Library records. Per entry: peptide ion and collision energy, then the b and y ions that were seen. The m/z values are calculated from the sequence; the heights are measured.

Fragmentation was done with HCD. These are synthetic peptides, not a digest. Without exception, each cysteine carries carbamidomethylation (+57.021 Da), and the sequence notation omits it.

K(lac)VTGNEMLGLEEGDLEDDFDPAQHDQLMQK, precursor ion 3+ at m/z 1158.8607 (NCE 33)
{147.113, 115} [y1]
{201.123, 118} [b3++]
{275.171, 122} [y2]
{300.192, 336} [b2]
{401.239, 292} [b3]
{519.296, 94} [y4]
{598.298, 153} [y10++]
{647.354, 145} [y5]
{762.381, 260} [y6]
{899.440, 258} [y7]
{1195.589, 1000} [y10]
{1265.556, 200} [y22++]
{1310.616, 168} [y11]

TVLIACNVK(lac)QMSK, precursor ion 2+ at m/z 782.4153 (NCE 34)
{147.113, 80} [y1]
{201.123, 1000} [b2]
{234.145, 127} [y2]
{314.207, 604} [b3]
{365.185, 94} [y3]
{427.292, 53} [b4]
{493.244, 186} [y4]
{625.815, 31} [y10++]
{693.360, 340} [y5]
{792.428, 115} [y6]
{906.471, 172} [y7]
{1137.539, 30} [y9]

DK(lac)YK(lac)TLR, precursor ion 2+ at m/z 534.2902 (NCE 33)
{175.119, 127} [y1]
{288.203, 65} [y2]
{316.150, 242} [b2]
{376.719, 47} [y5++]
{389.251, 225} [y3]
{476.777, 36} [y6++]
{479.214, 60} [b3]
{589.367, 375} [y4]
{679.330, 4} [b4]
{752.430, 1000} [y5]
{952.546, 10} [y6]

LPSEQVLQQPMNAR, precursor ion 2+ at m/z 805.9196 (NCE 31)
{175.119, 687} [y1]
{211.144, 124} [b2]
{246.156, 107} [y2]
{298.176, 76} [b3]
{360.199, 66} [y3]
{427.219, 192} [b4]
{555.277, 392} [b5]
{588.292, 1000} [y5]
{654.346, 292} [b6]
{700.851, 100} [y12++]
{716.351, 251} [y6]
{749.378, 156} [y13++]
{767.430, 26} [b7]
{844.409, 651} [y7]
{957.493, 632} [y8]
{1023.547, 79} [b9]
{1056.562, 369} [y9]
{1120.600, 121} [b10]
{1184.620, 170} [y10]
{1313.663, 99} [y11]
{1400.695, 166} [y12]
{1497.748, 32} [y13]

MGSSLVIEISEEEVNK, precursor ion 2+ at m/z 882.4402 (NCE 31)
{147.113, 1000} [y1]
{189.069, 289} [b2]
{261.156, 441} [y2]
{360.224, 173} [y3]
{363.133, 98} [b4]
{476.217, 395} [b5]
{489.267, 234} [y4]
{618.309, 138} [y5]
{747.352, 128} [y6]
{834.384, 389} [y7]
{947.468, 456} [y8]
{1017.529, 156} [b10]
{1076.511, 356} [y9]
{1146.571, 214} [b11]
{1189.595, 806} [y10]
{1288.663, 52} [y11]
{1401.747, 66} [y12]
{1488.779, 13} [y13]
{1503.725, 66} [b14]

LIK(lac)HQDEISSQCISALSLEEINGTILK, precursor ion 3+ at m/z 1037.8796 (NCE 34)
{147.113, 764} [y1]
{260.197, 376} [y2]
{645.393, 646} [y6]
{676.346, 468} [b11++]
{758.477, 345} [y7]
{936.479, 620} [b7]
{1016.562, 665} [y9]
{1049.563, 753} [b8]
{1129.646, 428} [y10]
{1136.595, 614} [b9]
{1216.678, 1000} [y11]
{1329.762, 497} [y12]
{1351.685, 378} [b11]
{1400.800, 383} [y13]
{1487.832, 533} [y14]

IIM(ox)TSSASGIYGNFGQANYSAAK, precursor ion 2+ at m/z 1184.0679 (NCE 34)
{147.113, 510} [y1]
{218.150, 562} [y2]
{227.175, 625} [b2]
{289.187, 387} [y3]
{374.211, 825} [b3]
{376.219, 551} [y4]
{475.258, 365} [b4]
{539.282, 573} [y5]
{653.325, 720} [y6]
{724.362, 981} [y7]
{909.442, 1000} [y9]
{1056.511, 520} [y10]
{1170.554, 433} [y11]
{1227.575, 950} [y12]
{1390.639, 883} [y13]
{1560.744, 405} [y15]
{1647.776, 448} [y16]

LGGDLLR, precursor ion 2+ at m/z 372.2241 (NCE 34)
{171.113, 87} [b2]
{175.119, 478} [y1]
{228.134, 12} [b3]
{287.171, 4} [y5++]
{288.203, 114} [y2]
{343.161, 119} [b4]
{401.287, 438} [y3]
{456.245, 30} [b5]
{516.314, 40} [y4]
{569.329, 6} [b6]
{573.336, 210} [y5]
{630.357, 1000} [y6]

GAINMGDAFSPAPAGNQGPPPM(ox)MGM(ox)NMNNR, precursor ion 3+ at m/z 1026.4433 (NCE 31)
{175.119, 312} [y1]
{242.150, 188} [b3]
{289.162, 250} [y2]
{356.193, 108} [b4]
{403.205, 229} [y3]
{487.233, 433} [b5]
{492.196, 94} [y8++]
{659.282, 567} [b7]
{662.767, 153} [y11++]
{711.293, 1000} [y12++]
{730.319, 215} [b8]
{739.804, 229} [y13++]
{852.345, 525} [y7]
{877.387, 231} [b9]
{889.365, 345} [y16++]
{964.419, 240} [b10]
{973.410, 369} [y18++]
{983.386, 339} [y8]
{1057.455, 132} [y20++]
{1227.474, 89} [y10]
{1324.526, 626} [y11]
{1421.579, 427} [y12]
{1753.796, 124} [b19]